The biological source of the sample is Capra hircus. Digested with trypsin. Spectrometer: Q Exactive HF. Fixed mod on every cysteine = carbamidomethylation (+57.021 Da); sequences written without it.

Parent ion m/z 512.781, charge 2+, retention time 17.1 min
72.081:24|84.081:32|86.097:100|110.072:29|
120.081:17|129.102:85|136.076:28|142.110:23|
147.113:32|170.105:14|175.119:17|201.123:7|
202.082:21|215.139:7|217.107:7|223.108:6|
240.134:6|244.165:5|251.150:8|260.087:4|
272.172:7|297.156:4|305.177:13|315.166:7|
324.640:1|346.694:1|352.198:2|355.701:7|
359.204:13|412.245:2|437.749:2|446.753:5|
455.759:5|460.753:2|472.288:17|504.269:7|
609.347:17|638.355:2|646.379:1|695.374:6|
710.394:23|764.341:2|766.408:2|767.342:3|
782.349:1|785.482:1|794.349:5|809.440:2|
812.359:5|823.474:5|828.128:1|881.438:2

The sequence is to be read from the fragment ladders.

The precursor, m/z 512.781 with charge state 2+, has neutral mass 1023.547 Da.

Here is the y series, read from the C-terminus and starting from water plus a proton (19.018):
y1 175.119: +156.101 = R
y2 272.172: +97.053 = P
y3 359.204: +87.032 = S
y4 472.288: +113.084 = L/I
y5 609.347: +137.059 = H
y6 710.394: +101.047 = T
y7 823.474: +113.080 = L/I
From the end of the y ladder to the whole peptide (MH+): 201.08 = a gap that may be N + S (this step gives no order)

b series (read from the N-terminus; start 1.007, a proton):
b2 202.082: +201.075 = a gap that may be N + S (this step gives no order)
b3 315.166: +113.084 = L/I

Partial sequence: <gap 201.075>LTHLSPR. Leu and Ile weigh the same, so both are written L.

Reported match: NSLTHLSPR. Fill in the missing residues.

NS accounts for the 201.075 gap (calc. 201.075).
Its calculated mass is 1023.546 Da, and the precursor gives 1023.547.

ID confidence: very strong
What each peak is: 86.097 [imm. L/I], 110.072 [imm. H], 175.119 [y1], 201.123 [int SL], 202.082 [b2], 215.139 [int LT], 251.150 [int HL], 272.172 [y2], 297.156 [b3-H2O], 305.177 [y5^2], 315.166 [b3], 346.694 [y6-H2O^2], 352.198 [int LTH], 355.701 [y6^2], 359.204 [y3], 412.245 [y7^2], 446.753 [y8-H2O^2], 455.759 [y8^2], 472.288 [y4], 504.269 [p-NH3^2], 609.347 [y5], 710.394 [y6], 823.474 [y7]